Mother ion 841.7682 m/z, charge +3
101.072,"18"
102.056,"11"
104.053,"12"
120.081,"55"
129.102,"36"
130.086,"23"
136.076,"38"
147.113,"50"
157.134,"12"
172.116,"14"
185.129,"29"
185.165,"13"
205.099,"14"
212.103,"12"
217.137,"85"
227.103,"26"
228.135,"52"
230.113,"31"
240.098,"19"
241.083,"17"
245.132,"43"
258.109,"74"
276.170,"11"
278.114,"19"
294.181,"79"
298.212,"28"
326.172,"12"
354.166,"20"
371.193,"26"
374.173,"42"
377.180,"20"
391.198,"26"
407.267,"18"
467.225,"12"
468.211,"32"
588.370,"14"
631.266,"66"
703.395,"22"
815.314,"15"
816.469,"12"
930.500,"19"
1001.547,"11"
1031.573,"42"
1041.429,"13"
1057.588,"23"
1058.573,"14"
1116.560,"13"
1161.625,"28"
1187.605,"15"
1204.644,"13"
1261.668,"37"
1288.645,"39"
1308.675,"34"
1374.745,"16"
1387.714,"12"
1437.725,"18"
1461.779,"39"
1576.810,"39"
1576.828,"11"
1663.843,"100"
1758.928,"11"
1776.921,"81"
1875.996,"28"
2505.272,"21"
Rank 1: QELNYVLSN(deam)SLGFGGHNATLIFK
Confidence: firm
Elemental formula: C115H175N29O35; Intensity explained: 64%; Cleavages seen: 14 of 22; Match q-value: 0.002; Source protein: 3-oxoacyl-[acyl-carrier-protein] synthase 2 (fabF, O34340); Position in protein: 387-409; Taxon: Bacillus subtilis; Residues the ladder does not order: Q1-E2, N4-Y5, G14-L20
Ion assignments:
101.072,"18" = a1
102.056,"11" = immonium E
104.053,"12" = n/a
120.081,"55" = immonium F
129.102,"36" = y1-H2O
130.086,"23" = y1-NH3
136.076,"38" = immonium Y
147.113,"50" = y1
157.134,"12" = n/a
172.116,"14" = n/a
185.129,"29" = n/a
185.165,"13" = n/a
205.099,"14" = internal-GF
212.103,"12" = n/a
217.137,"85" = n/a
227.103,"26" = n/a
228.135,"52" = internal-LN
230.113,"31" = a2
240.098,"19" = b2-H2O
241.083,"17" = b2-NH3
245.132,"43" = n/a
258.109,"74" = b2
276.170,"11" = y2-H2O
278.114,"19" = internal-NY
294.181,"79" = y2
298.212,"28" = n/a
326.172,"12" = n/a
354.166,"20" = b3-NH3
371.193,"26" = b3
374.173,"42" = n/a
377.180,"20" = internal-NYV
391.198,"26" = internal-LNY
407.267,"18" = y3
467.225,"12" = b4-H2O
468.211,"32" = b4-NH3
588.370,"14" = n/a
631.266,"66" = b5-NH3
703.395,"22" = n/a
815.314,"15" = n/a
816.469,"12" = n/a
930.500,"19" = n/a
1001.547,"11" = n/a
1031.573,"42" = n/a
1041.429,"13" = n/a
1057.588,"23" = y10
1058.573,"14" = n/a
1116.560,"13" = n/a
1161.625,"28" = n/a
1187.605,"15" = y11-NH3
1204.644,"13" = y11
1261.668,"37" = y12
1288.645,"39" = n/a
1308.675,"34" = n/a
1374.745,"16" = y13
1387.714,"12" = n/a
1437.725,"18" = n/a
1461.779,"39" = y14
1576.810,"39" = y15
1576.828,"11" = n/a
1663.843,"100" = y16
1758.928,"11" = y17-H2O
1776.921,"81" = y17
1875.996,"28" = y18
2505.272,"21" = n/a

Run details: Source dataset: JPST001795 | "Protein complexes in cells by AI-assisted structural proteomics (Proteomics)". Species: Bacillus subtilis subsp. subtilis str. 168. Recorded for this sample: strain: 168. Protein cleavage by trypsin. Measurements were performed with Q Exactive as the instrument.